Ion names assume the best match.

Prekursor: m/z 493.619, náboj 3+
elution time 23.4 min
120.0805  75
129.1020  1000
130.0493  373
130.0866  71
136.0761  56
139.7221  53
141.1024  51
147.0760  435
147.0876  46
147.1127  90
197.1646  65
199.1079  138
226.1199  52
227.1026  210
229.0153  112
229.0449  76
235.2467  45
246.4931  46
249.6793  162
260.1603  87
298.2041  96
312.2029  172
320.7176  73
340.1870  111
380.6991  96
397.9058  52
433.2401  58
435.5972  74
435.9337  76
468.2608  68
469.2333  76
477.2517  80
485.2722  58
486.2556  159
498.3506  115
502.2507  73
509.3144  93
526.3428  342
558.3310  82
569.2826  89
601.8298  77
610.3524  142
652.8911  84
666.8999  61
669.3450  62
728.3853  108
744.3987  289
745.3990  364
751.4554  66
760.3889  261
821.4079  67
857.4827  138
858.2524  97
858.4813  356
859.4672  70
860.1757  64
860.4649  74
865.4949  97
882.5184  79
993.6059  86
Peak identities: 147.0760 = y1 +Q | 260.1603 = y2 +L | 486.2556 = y4 +PE | 728.3853 = y6 +NK | 477.2517 = y8++ +PQ | 526.3428 = b5 | 312.2029 = b6++ +P | 751.4554 = b7 +Q | 865.4949 = b8 +N | 993.6059 = b9 +K | 610.3524 = b11++ +PE | 666.8999 = b12++ +L | 130.0493 = y1-NH3 | 469.2333 = y4-NH3 | 509.3144 = b5-NH3 | 601.8298 = b11-NH3++ | 498.3506 = a5 | 340.1870 = internal-PEL
Top hit: KRGLAPQNKPELQ (99%)
Modifications: none
Molecular formula: C64H111N21O19
Theoretical neutral mass: 1477.8365 Da
Share of listed intensity explained: 34%
Backbone bonds with an ion: 7 of 12
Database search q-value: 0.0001
Source protein: Protein FAM107B (FAM107B, Q9H098)
Residues: 42-54
Organism: Homo sapiens
Precursor neutral mass: 1477.835 Da

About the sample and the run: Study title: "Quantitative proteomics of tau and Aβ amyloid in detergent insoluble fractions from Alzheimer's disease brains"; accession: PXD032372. Derived from Homo sapiens. Conditions of this sample: material: frontal cortex; clinical group: Alzheimer's disease. Digestion of the proteins employed Lys-N. Peptides were fragmented with HCD and the spectra were recorded on Orbitrap Eclipse.